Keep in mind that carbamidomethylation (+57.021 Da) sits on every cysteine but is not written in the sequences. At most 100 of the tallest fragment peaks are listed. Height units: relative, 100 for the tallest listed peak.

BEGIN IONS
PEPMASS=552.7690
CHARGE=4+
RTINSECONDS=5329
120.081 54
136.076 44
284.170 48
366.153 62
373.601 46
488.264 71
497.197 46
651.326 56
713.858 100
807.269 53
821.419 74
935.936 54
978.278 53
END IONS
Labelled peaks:
y_2 +HK: 284.170
y_4 +GF: 488.264
y_5 +Y: 651.326
b_3 +HNN: 366.153
b_4 +M: 497.197
b_12(2+): 713.858
F immonium: 120.081
Y immonium: 136.076
Candidate: HNNMASFIRQLNMYGFHK (prob. 0.90)
Molecular formula: C98H146N30O25S2 | Calculated mass: 2207.0517 Da | Precursor error: -2.2 ppm | Matched intensity: 63% | Bonds covered: 6 of 17 | Protein: Heat shock factor protein isoform X1 (LOC113496886, A0A7E5VUP6) | Location: 59-76 | Measured neutral mass: 2207.047 Da | Order taken from the database: H1-N3, A5-N12, G15-F16, H17-K18

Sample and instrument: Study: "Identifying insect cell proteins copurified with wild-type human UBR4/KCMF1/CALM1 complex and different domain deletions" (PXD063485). Origin (species): Trichoplusia ni. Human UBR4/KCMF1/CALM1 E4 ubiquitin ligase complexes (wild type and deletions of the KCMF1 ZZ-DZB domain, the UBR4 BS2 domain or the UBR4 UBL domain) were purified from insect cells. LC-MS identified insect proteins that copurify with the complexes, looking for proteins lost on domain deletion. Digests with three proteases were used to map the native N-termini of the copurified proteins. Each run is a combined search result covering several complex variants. The protease used was trypsin. Mass spectrometer Orbitrap Exploris 480, fragmentation HCD.